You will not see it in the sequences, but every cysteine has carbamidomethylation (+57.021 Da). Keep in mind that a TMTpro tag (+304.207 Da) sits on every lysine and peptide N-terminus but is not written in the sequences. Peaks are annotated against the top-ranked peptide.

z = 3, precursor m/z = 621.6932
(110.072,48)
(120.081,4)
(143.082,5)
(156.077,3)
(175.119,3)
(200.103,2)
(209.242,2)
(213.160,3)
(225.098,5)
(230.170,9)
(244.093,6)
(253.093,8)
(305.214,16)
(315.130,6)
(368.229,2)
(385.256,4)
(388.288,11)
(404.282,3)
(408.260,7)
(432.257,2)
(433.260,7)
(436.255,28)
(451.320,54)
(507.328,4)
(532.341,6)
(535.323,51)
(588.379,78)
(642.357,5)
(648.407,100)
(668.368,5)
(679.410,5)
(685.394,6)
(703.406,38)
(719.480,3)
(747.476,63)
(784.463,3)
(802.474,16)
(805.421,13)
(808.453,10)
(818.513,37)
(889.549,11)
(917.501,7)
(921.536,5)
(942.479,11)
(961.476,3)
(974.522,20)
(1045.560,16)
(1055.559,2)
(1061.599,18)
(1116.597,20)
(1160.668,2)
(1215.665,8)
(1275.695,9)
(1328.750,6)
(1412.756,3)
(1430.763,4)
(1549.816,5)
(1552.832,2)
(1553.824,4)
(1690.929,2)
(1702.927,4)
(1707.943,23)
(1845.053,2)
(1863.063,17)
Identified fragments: {"451.32": "y1 +K", "588.38": "y2 +H", "703.41": "y3 +D", "802.47": "y4 +V", "917.50": "y5 +D", "974.52": "y6 +G", "1045.56": "y7 +A", "1116.60": "y8 +A", "1215.67": "y9 +V", "1328.75": "y10 +L", "436.26": "b1 +M", "535.32": "b2 +V", "648.41": "b3 +L", "747.48": "b4 +V", "818.51": "b5 +A", "889.55": "b6 +A", "1061.60": "b8 +GD", "1160.67": "b9 +V", "1275.70": "b10 +D", "1412.76": "b11 +H", "685.39": "y3-H2O", "784.46": "y4-H2O", "408.26": "a1", "507.33": "a2", "719.48": "a4", "1863.06": "prec", "143.08": "int AA", "200.10": "int AAG", "213.16": "int VL", "225.10": "int DH-CO", "244.09": "int AGD", "253.09": "int DH", "315.13": "int AAGD", "110.07": "immonium H", "305.21": "tag ion"}
Best hit: MVLVAAGDVDHK, probability 99%
Formula: C70[13C]14H141N17[15N]4O23S
Explained intensity: 82%
Backbone bonds with an ion: 11 of 11
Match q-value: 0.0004
Taxon: Python bivittatus
Neutral mass: 1862.058 Da
Order not fixed by the main ion series: none

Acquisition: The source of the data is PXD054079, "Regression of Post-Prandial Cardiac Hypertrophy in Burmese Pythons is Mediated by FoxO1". Derived from Python bivittatus. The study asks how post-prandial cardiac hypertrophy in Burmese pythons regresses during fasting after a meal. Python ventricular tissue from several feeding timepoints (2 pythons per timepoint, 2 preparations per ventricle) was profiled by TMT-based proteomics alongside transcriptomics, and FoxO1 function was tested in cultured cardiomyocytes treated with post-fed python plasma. Sample details: material: heart ventricle tissue; mixed: pooled feeding timepoints (TMT multiplex). The peptides result from digestion with trypsin. Source instrument: Q Exactive HF-X. Multiply charged fragments may be listed at their singly charged m/z, since the data were charge-deconvoluted.